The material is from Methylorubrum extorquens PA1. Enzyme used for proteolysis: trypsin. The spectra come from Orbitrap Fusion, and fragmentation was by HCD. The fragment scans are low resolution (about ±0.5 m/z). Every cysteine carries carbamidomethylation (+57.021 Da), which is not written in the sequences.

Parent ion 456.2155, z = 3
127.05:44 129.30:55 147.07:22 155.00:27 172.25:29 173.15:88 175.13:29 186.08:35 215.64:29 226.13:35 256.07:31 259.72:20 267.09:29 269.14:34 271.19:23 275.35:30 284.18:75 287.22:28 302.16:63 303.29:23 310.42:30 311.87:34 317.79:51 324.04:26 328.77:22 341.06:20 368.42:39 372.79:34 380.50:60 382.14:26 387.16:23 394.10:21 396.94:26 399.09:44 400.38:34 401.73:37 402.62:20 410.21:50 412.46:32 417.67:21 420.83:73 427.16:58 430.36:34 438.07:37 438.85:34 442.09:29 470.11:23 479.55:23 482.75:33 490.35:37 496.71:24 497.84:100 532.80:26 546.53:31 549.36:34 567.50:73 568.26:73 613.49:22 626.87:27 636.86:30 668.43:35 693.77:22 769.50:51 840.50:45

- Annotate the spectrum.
  y1 at 175.13, y5 at 567.50, y6 at 668.43, y7 at 769.50, y8 at 840.50, y8^2 at 420.83, y10^2 at 497.84, b2 at 173.15, b3 at 302.16, b3-H2O or y5^2 at 284.18, y12^3 or y3 at 399.09, b5 or y4 at 470.11

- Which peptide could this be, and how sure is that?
  1. GDEAPGATTPASHR (99%)

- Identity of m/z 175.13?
  You are looking at y1 at m/z 175.13, which corresponds to the last residue (R), charge 1+.